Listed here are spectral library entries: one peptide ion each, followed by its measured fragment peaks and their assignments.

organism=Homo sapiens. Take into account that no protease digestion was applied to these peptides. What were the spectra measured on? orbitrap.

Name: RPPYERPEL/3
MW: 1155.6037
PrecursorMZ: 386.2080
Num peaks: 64
84.0431 8 immonium E-H2O
84.0814 12
86.0971 53 immonium L/I
102.0552 10 immonium E
107.0489 4
110.0714 7
112.0873 8 immonium R-NH3
113.5869 10
115.0866 3
116.0710 7
120.0810 16
129.1020 14
132.1016 16 y1
136.0757 28 immonium Y
140.0820 3
157.1083 8
162.1124 17
166.0863 3
176.1102 4 b3++
182.0812 4
193.1447 4
194.1279 5
195.1130 12 int. PP
199.1065 2 int. PE-CO
227.1025 7 int. PE
233.1277 6
237.1337 9 b2-NH3
254.1606 100 b2
269.1230 6
286.1498 6 int. ER
288.1484 4
319.1105 2
328.0667 6
340.1855 2 y3-H2O
351.2125 5 b3
358.1949 8 y3
362.8198 4
368.2136 6
369.1998 2
400.2139 8 b6++
401.2246 4
403.7866 3
449.2209 2
451.2958 4
465.2901 5
484.2521 5
486.2785 6
490.2570 2
507.8393 9
512.2429 5 int. ERPE
514.2924 20 y4
521.8311 2
530.2560 6
607.3203 2
625.3276 14 y5-H2O
643.3377 57 y5
806.4042 20 y6
841.4081 4
869.4146 3
895.4895 4
980.4955 8
997.5189 42 a8
1007.4932 5 b8-H2O
1025.5127 40 b8
Confidence: 0.99

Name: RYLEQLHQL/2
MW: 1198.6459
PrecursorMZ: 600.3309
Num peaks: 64
84.0449 8 immonium E-H2O
84.0812 4
86.0967 18 immonium L/I
101.0710 10 immonium Q
110.0715 75 immonium H
120.0803 4
129.1018 4
132.1014 4 y1
136.0759 16 immonium Y
155.0924 3
157.1081 2
182.0809 2
197.1282 7
207.1121 10
219.1809 2
223.1545 1 int. LH-CO
235.1078 3
242.1495 28 y2-H2O
243.1332 24 y2-NH3
248.1136 1
249.0963 1
251.1507 2 int. LH
260.1600 9 y2
266.1237 11 int. HQ
266.1576 2
284.1344 1
293.1142 1
345.6797 1 b5++
362.1813 7
379.2072 1 y3-H2O
397.2184 14 y3
430.2231 1
433.2539 3 b3
448.2389 2
448.7528 2
479.7672 2
521.2841 2
524.2632 1
525.7717 1 b8-H2O++
535.2812 4
562.2992 12 b4
591.3208 4 prec-H2O++
629.3016 1
662.3628 2 a5
673.3324 3 b5-NH3
690.3569 30 b5
707.3750 2
758.4090 1
775.4438 53 a6
786.4161 2 b6-NH3
803.4390 96 b6
816.3604 1
896.5105 4
912.5082 49 a7
923.4656 2 b7-NH3
940.4995 100 b7
957.5236 33
1040.5573 6 a8
1051.5402 3 b8-NH3
1068.5566 50 b8
1086.5659 24
1165.5988 5
1182.6250 47
1199.6515 78 prec
Confidence: 0.99